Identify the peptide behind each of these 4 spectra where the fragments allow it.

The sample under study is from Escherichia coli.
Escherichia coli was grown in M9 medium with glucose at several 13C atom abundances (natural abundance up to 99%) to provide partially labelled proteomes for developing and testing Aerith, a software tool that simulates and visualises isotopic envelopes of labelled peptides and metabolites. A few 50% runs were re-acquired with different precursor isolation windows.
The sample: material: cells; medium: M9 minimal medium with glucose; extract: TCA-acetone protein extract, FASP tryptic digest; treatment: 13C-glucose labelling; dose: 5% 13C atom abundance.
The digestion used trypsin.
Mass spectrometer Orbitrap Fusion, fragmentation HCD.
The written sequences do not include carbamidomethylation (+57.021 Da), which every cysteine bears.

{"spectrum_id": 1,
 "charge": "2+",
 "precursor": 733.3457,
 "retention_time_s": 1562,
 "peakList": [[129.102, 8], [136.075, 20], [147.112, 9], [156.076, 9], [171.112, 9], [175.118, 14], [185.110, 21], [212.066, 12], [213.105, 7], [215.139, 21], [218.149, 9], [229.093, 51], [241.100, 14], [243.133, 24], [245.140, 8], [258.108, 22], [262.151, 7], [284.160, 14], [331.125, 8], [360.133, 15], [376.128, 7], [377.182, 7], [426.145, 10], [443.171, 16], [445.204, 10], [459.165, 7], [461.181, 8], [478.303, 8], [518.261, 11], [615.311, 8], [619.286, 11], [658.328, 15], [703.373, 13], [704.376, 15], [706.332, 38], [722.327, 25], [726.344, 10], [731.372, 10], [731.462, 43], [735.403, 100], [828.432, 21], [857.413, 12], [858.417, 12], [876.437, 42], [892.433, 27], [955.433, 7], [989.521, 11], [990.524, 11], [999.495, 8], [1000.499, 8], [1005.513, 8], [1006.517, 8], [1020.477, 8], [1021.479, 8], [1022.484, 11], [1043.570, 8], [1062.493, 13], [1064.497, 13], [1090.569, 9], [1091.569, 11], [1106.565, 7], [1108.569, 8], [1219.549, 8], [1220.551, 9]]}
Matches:
  NNM(ox)TIGIGAGQMSR (0.50)
  NNMTIGIGAGQM(ox)SR (0.45)
Taxon: Escherichia coli
Fragment annotation, taking the likeliest candidate: 175.118 = y1+ +R, 262.151 = y2+ +S, 706.332 = y7+, 876.437 = y9+ +GI, 989.521 = y10+ +I, 1090.569 = y11+ +T, 229.093 = b2+ +NN, 376.128 = b3+ +M(ox), 858.417 = y9-H2O+, 212.066 = b2-NH3+, 459.165 = b4-H2O+, 990.524 = y10+ iso1, 1091.569 = y11+ iso1

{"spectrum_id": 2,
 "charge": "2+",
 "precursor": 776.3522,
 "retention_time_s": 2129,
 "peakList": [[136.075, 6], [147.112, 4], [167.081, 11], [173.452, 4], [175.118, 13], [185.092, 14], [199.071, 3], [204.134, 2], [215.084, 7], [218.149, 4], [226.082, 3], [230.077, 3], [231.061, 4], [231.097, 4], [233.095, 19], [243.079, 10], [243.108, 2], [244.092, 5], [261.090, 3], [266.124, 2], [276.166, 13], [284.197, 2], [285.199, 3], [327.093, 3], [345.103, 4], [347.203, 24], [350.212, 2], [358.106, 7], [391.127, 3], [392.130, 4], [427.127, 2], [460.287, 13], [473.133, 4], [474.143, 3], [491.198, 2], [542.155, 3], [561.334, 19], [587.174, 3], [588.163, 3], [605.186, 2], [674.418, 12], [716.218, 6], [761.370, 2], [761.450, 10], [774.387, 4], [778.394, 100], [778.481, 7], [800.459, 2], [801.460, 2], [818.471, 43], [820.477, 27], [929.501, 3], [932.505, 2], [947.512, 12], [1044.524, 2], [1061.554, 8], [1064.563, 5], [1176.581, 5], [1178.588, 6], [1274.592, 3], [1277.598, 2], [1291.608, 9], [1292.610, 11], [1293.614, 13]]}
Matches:
  EMDDNEGSLTLATR (0.99)
Molecular formula: C61H102N18O27S; Precursor error: +1.0 ppm; Cleavages seen: 12 of 13; Taxon: Escherichia coli
Fragment annotation: 175.118 = y1+ +R, 276.166 = y2+ +T, 347.203 = y3+ +A, 460.287 = y4+ +L, 561.334 = y5+ +T, 674.418 = y6+ +L, 761.450 = y7+ +S, 818.471 = y8+ +G, 947.512 = y9+ +E, 1061.554 = y10+ +N, 1176.581 = y11+ +D, 1291.608 = y12+ +D, 261.090 = b2+ +EM, 605.186 = b5+ +DDN, 800.459 = y8-H2O+, 929.501 = y9-H2O+, 1044.524 = y10-NH3+, 1274.592 = y12-NH3+, 243.079 = b2-H2O+, 358.106 = b3-H2O+, 473.133 = b4-H2O+, 587.174 = b5-H2O+, 588.163 = b5-NH3+, 716.218 = b6-H2O+, 233.095 = a2+, 226.082 = internal-NE-H2O, 230.077 = internal-DN, 231.061 = internal-DD, 244.092 = internal-NE, 345.103 = internal-DDN, 474.143 = internal-DDNE, 1292.610 = y12+ iso1, 1293.614 = y12+ iso2

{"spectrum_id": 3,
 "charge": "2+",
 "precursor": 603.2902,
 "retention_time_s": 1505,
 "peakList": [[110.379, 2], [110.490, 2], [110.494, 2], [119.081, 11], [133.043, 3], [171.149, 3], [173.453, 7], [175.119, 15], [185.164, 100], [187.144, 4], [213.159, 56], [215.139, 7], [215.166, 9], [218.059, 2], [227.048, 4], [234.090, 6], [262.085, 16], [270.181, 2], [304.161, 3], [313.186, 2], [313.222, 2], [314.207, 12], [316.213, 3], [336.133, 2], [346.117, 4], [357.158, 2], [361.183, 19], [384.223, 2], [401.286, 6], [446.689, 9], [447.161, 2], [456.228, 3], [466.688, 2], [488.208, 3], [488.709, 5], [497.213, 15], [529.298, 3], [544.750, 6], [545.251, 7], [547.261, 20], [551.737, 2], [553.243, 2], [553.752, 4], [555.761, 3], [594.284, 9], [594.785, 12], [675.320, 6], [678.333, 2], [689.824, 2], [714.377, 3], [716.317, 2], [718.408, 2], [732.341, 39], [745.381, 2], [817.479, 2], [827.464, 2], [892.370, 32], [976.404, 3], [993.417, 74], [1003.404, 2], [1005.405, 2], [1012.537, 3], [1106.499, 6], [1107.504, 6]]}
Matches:
  VLTCGQWGER (0.99)
Molecular formula: C51H80N16O16S; Precursor error: -0.0 ppm; Cleavages seen: 9 of 9; Taxon: Escherichia coli
Fragment annotation: 175.119 = y1+ +R, 304.161 = y2+ +E, 361.183 = y3+ +G, 547.261 = y4+ +W, 675.320 = y5+ +Q, 732.341 = y6+ +G, 892.370 = y7+ +C, 446.689 = y7++, 993.417 = y8+ +T, 497.213 = y8++, 1106.499 = y9+ +L, 553.752 = y9++, 213.159 = b2+ +VL, 314.207 = b3+ +T, 488.208 = y8-H2O++, 544.750 = y9-H2O++, 456.228 = b4-H2O+, 185.164 = a2+, 594.284 = p-H2O++, 187.144 = internal-LT-CO, 215.139 = internal-LT, 218.059 = internal-CG, 234.090 = internal-TC-CO, 262.085 = internal-TC, 346.117 = internal-CGQ, 447.161 = internal-TCGQ, 133.043 = immonium C(cam), 545.251 = y9-H2O++ iso1, 594.785 = p-H2O++ iso1, 1107.504 = y9+ iso1

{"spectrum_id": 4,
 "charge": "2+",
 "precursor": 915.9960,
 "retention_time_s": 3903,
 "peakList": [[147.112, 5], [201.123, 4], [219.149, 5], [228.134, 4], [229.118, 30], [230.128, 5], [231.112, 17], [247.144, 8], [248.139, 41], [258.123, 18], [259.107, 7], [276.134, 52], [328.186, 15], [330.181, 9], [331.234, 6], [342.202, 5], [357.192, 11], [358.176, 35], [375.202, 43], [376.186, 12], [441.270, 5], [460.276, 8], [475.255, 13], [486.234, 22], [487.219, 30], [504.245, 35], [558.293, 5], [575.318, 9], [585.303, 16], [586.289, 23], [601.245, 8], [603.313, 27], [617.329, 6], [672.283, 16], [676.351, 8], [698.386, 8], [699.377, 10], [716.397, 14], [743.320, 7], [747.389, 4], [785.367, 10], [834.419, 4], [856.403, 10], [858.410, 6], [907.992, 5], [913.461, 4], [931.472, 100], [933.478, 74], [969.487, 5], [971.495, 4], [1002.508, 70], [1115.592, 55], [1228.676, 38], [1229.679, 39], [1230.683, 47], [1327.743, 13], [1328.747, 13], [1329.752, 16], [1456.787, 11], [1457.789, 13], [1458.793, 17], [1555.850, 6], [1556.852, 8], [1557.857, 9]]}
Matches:
  QFVEVIIAPSASEEALK (0.99)
Molecular formula: C83H135N19O27; Precursor error: -0.0 ppm; Cleavages seen: 13 of 16; Taxon: Escherichia coli
Fragment annotation: 147.112 = y1+ +K, 331.234 = y3+ +AL, 460.276 = y4+ +E, 676.351 = y6+ +SE, 747.389 = y7+ +A, 834.419 = y8+ +S, 931.472 = y9+ +P, 1002.508 = y10+ +A, 1115.592 = y11+ +I, 1228.676 = y12+ +I, 1327.743 = y13+ +V, 1456.787 = y14+ +E, 1555.850 = y15+ +V, 276.134 = b2+ +QF, 375.202 = b3+ +V, 504.245 = b4+ +E, 603.313 = b5+ +V, 716.397 = b6+ +I, 913.461 = y9-H2O+, 258.123 = b2-H2O+, 259.107 = b2-NH3+, 357.192 = b3-H2O+, 358.176 = b3-NH3+, 486.234 = b4-H2O+, 487.219 = b4-NH3+, 585.303 = b5-H2O+, 586.289 = b5-NH3+, 698.386 = b6-H2O+, 699.377 = b6-NH3+, 248.139 = a2+, 575.318 = a5+, 201.123 = internal-VE-CO, 219.149 = internal-FV-CO, 229.118 = internal-VE, 247.144 = internal-FV, 328.186 = internal-VEV, 342.202 = internal-EVI, 376.186 = internal-FVE, 441.270 = internal-VEVI, 475.255 = internal-FVEV, 601.245 = internal-PSASEE, 1229.679 = y12+ iso1, 1230.683 = y12+ iso2, 1328.747 = y13+ iso1, 1329.752 = y13+ iso2, 1457.789 = y14+ iso1, 1458.793 = y14+ iso2, 1556.852 = y15+ iso1, 1557.857 = y15+ iso2